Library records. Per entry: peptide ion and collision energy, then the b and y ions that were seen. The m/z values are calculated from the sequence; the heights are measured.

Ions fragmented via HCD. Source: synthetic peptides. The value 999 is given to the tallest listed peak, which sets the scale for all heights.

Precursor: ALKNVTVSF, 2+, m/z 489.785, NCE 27
166.086 [651] <y1>; 185.128 [46] <b2>; 253.118 [999] <y2>; 314.195 [30] <b6^2>;
352.187 [32] <y3>; 407.245 [45] <b8^2>; 427.266 [17] <b4>; 526.335 [117] <b5>;
627.382 [150] <b6>; 726.451 [383] <b7>; 794.441 [165] <y7>; 813.483 [116] <b8>;
907.525 [11] <y8>

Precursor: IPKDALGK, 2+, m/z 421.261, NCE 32
147.113 [59] <y1>; 204.134 [98] <y2>; 211.144 [37] <b2>; 316.192 [33] <y6^2>;
317.218 [38] <y3>; 364.719 [999] <y7^2>; 388.255 [69] <y4>; 503.282 [221] <y5>;
525.303 [97] <b5>; 631.377 [233] <y6>; 728.430 [416] <y7>

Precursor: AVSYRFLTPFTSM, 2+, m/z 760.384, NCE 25
150.058 [144] <y1>; 171.113 [84] <b2>; 237.090 [494] <y2>; 258.145 [24] <b3>;
338.138 [230] <y3>; 419.235 [7] <b7^2>; 469.758 [18] <b8^2>; 485.206 [23] <y4>;
518.285 [70] <b9^2>; 577.309 [52] <b5>; 582.259 [934] <y5>; 591.819 [94] <b10^2>;
642.343 [196] <b11^2>; 675.332 [12] <y11^2>; 683.307 [263] <y6>; 685.859 [52] <b12^2>;
724.378 [27] <b6>; 796.391 [3] <y7>; 837.462 [354] <b7>; 938.509 [999] <b8>;
943.459 [9] <y8>; 1035.562 [3] <b9>; 1099.560 [15] <y9>; 1182.631 [270] <b10>;
1262.624 [13] <y10>; 1283.678 [220] <b11>; 1349.656 [65] <y11>; 1370.710 [24] <b12>

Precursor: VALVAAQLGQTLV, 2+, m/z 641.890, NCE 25
118.086 [135] <y1>; 171.113 [880] <b2>; 231.170 [637] <y2>; 284.197 [999] <b3>;
332.218 [145] <y3>; 383.265 [663] <b4>; 454.302 [443] <b5>; 460.277 [62] <y4>;
525.340 [450] <b6>; 630.382 [261] <y6>; 653.398 [370] <b7>; 758.441 [197] <y7>;
766.482 [410] <b8>; 823.504 [116] <b9>; 829.478 [107] <y8>; 900.515 [108] <y9>;
951.562 [211] <b10>; 999.583 [71] <y10>; 1052.610 [683] <b11>; 1165.694 [37] <b12>

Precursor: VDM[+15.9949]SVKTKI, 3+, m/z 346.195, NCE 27
132.102 [267] <y1>; 215.103 [63] <b2>; 260.197 [149] <y2>; 294.708 [14] <y5^2>;
338.224 [76] <y6^2>; 361.245 [228] <y3>; 362.138 [17] <b3>; 411.741 [264] <y7^2>;
449.170 [56] <b4>; 453.242 [13] <b8^2>; 469.255 [999] <y8^2>; 489.340 [291] <y4>;
588.408 [172] <y5>; 675.440 [651] <y6>